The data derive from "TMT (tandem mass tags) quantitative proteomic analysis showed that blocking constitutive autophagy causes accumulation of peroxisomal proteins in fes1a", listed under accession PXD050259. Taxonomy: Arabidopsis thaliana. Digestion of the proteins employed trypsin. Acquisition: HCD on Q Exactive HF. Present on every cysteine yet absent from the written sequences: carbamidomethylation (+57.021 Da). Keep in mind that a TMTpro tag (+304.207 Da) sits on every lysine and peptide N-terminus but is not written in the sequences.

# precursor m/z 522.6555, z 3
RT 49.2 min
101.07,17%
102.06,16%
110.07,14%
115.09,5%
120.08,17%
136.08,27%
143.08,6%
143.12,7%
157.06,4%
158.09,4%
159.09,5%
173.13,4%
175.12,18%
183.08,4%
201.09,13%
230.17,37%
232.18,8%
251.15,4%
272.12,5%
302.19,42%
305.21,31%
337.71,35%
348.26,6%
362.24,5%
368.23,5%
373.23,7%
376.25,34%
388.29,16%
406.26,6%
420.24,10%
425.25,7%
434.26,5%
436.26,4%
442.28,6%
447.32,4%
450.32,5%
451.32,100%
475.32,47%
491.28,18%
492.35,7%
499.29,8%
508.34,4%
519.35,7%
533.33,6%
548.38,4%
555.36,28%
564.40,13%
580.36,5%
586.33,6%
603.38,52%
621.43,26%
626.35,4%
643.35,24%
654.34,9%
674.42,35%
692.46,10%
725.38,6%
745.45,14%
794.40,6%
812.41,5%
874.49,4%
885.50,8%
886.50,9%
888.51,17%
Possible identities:
1. AVQAAEAGIK: 0.99
Modifications: only the fixed ones
Intensity explained: 45%
Backbone bonds with an ion: 9 of 9
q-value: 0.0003
Residues the ladder does not order: none
Fragment matches:
101.07,17% (imm Q)
102.06,16% (imm E)
110.07,14% (n/a)
115.09,5% (n/a)
120.08,17% (n/a)
136.08,27% (n/a)
143.08,6% (n/a)
143.12,7% (n/a)
157.06,4% (n/a)
158.09,4% (n/a)
159.09,5% (n/a)
173.13,4% (n/a)
175.12,18% (n/a)
183.08,4% (n/a)
201.09,13% (n/a)
230.17,37% (n/a)
232.18,8% (n/a)
251.15,4% (n/a)
272.12,5% (internal-AAE)
302.19,42% (n/a)
305.21,31% (cleaved tag)
337.71,35% (n/a)
348.26,6% (a_1+)
362.24,5% (n/a)
368.23,5% (n/a)
373.23,7% (n/a)
376.25,34% (b_1+)
388.29,16% (n/a)
406.26,6% (n/a)
420.24,10% (n/a)
425.25,7% (n/a)
434.26,5% (n/a)
436.26,4% (n/a)
442.28,6% (n/a)
447.32,4% (a_2+)
450.32,5% (n/a)
451.32,100% (y_1+)
475.32,47% (b_2+)
491.28,18% (n/a)
492.35,7% (n/a)
499.29,8% (n/a)
508.34,4% (n/a)
519.35,7% (n/a)
533.33,6% (n/a)
548.38,4% (n/a)
555.36,28% (n/a)
564.40,13% (y_2+)
580.36,5% (n/a)
586.33,6% (n/a)
603.38,52% (b_3+)
621.43,26% (y_3+)
626.35,4% (n/a)
643.35,24% (n/a)
654.34,9% (n/a)
674.42,35% (b_4+)
692.46,10% (y_4+)
725.38,6% (n/a)
745.45,14% (b_5+)
794.40,6% (n/a)
812.41,5% (n/a)
874.49,4% (b_6+)
885.50,8% (n/a)
886.50,9% (n/a)
888.51,17% (n/a)